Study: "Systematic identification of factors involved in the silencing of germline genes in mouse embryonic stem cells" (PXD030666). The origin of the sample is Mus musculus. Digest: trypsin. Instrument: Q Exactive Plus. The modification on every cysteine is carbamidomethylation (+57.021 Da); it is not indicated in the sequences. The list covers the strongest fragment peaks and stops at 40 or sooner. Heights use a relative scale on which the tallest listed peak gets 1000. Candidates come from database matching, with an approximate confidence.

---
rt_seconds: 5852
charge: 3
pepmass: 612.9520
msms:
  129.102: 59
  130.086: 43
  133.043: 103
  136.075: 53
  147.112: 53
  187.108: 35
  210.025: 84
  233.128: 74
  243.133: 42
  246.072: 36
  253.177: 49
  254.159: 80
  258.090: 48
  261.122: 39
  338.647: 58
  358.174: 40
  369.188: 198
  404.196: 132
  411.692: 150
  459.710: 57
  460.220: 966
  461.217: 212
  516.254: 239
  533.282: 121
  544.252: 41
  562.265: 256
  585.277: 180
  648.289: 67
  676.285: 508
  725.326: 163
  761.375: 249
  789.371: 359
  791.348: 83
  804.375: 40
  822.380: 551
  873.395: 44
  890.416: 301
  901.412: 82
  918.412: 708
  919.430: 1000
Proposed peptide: no peptide assigned
Measured neutral mass: 1835.834 Da